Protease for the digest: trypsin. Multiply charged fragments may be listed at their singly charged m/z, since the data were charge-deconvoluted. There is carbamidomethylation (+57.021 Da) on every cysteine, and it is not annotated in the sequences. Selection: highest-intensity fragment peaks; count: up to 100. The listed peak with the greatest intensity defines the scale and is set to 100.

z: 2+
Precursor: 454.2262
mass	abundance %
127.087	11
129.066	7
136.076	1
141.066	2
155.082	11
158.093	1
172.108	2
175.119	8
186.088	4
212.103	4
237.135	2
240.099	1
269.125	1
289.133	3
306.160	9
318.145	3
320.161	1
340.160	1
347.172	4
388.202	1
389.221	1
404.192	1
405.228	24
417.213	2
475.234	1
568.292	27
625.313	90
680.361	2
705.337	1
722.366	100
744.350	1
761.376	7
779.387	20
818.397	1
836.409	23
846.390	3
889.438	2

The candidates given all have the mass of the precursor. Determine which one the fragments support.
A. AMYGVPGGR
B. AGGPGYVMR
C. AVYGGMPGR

It is B, AGGPGYVMR.

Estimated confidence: firm
Fragment assignments:
127.087  int GP-28
129.066  b2
136.076  Y immonium
155.082  int GP
158.093  a3
175.119  y1
186.088  b3
212.103  int GGP
269.125  int GGPG
289.133  y2-17
306.160  y2
318.145  int PGY
320.161  int GYV
340.160  b5
388.202  y3-17
405.228  y3
417.213  int PGYV
568.292  y4
625.313  y5
705.337  y6-17
722.366  y6
779.387  y7
836.409  y8